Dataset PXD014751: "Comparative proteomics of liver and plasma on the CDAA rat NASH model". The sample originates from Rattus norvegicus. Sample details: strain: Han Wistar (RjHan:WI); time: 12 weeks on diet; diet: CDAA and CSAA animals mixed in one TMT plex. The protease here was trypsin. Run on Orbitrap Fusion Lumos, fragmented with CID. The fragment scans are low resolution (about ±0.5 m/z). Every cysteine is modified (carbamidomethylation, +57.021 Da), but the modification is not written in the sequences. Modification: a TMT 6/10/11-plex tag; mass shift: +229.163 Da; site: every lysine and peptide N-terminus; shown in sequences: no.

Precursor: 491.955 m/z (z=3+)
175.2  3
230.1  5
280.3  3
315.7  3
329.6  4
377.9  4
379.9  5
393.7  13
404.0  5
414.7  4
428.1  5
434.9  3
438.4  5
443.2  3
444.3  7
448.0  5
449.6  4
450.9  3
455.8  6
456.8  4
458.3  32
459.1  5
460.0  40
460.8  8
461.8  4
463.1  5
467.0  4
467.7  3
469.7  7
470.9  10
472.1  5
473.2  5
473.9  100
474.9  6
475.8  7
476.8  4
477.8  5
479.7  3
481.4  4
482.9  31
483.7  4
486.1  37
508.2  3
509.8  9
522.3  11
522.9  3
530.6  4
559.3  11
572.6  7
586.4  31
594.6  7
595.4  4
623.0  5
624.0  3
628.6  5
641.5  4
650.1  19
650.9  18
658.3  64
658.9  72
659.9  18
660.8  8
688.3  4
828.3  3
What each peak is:
ion	m/z
y1	175.2
y4	559.3
y5	688.3
b2	658.3
b3^2	393.7
b4^2	458.3
b5^2	522.3
b6^2	586.4
b7^2	650.1
precursor-H2O^3	486.1
Candidate: KAQEQQQR [very high, 99%]
Formula: C56[13C]8H110N18[15N]2O19 | Theoretical neutral mass: 1472.8465 Da | Explained intensity: 31% | Backbone bonds with an ion: 6 of 7 | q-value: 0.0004 | From protein: Ribosome-binding protein 1 (Rrbp1, F1M853) | Taxon: Rattus norvegicus | Termini: one end was not made by the enzyme | Order not fixed by the main ion series: K1-A2